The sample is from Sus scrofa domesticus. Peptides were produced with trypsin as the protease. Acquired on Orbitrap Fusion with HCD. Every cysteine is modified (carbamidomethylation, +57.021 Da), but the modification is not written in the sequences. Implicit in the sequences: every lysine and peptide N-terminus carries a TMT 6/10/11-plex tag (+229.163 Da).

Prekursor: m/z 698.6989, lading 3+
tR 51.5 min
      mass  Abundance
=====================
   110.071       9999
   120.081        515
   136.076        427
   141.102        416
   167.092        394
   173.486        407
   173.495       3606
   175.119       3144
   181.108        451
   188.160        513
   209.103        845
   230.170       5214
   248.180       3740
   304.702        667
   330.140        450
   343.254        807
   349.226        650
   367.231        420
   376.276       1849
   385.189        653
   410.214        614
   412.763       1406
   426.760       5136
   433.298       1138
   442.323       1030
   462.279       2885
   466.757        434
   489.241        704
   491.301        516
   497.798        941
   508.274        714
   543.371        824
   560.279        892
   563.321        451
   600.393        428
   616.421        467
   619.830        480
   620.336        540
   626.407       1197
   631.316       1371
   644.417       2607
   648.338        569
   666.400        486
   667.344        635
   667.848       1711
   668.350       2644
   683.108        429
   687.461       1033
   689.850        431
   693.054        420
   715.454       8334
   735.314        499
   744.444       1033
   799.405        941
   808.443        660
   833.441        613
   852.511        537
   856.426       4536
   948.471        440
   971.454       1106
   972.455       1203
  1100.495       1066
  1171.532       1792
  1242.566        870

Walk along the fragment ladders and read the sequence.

The 3+ precursor ion, m/z 698.6989, has neutral mass 2093.075 Da.

The y ions, taken from the C-terminus, build up from water plus a proton (19.018):
y1 175.119: +156.101 = R
y? 489.241: +314.122 = a mass that would fit Q + W
y? 560.279: +71.038 = A
y? 631.316: +71.037 = A
y? 799.405: +168.089 = a mass that would fit A + P
y? 856.426: +57.021 = G
y? 971.454: +115.028 = D
y? 1100.495: +129.041 = E
y? 1171.532: +71.037 = A
y? 1242.566: +71.034 = A
Taking the last y ion from MH+ leaves 851.52 = residues not identified by this step

b series (read from the N-terminus; start 1.007, a proton):
b1 343.254: +342.247 = L/I with the terminal +229.16
b2 442.323: +99.069 = V
b3 543.371: +101.048 = T
b4 644.417: +101.046 = T
b5 715.454: +71.037 = A
b6 852.511: +137.057 = H

Partial sequence: LVTTAHAAEDG[gap 168.089]AA[gap 314.122]R. Mass does not tell L from I, so L stands for either.

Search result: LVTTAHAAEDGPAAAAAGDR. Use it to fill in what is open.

Gap 168.089 -> PA (168.090)
Gap 314.122 -> AAGD (314.123)
Peptide mass: 2093.070 Da (calculated).

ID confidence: 0.99
Assigned peaks: 110.071 [Imm-H]; 715.454 [b5]; 230.170 [cleaved tag]; 426.760 [b6(2+)]; 856.426 [y10]; 175.119 [y1]; 462.279 [b7(2+)]; 644.417 [b4]; 1171.532 [y13]; 631.316 [y7]; 972.455 [y11 iso1]; 626.407 [b4-H2O]; 971.454 [y11]; 1100.495 [y12]; 687.461 [a5]; 442.323 [b2]; 497.798 [b8(2+)]; 799.405 [y9]; 560.279 [y6]; 1242.566 [y14]; 209.103 [internal-AH]; 543.371 [b3]; 343.254 [b1]; 489.241 [y5]; 648.338 [b11(2+)]; 620.336 [b10(2+) iso1]; 852.511 [b6]; 619.830 [b10(2+)]; 616.421 [a4]; 181.108 [internal-AH-CO]; 330.140 [y3-NH3]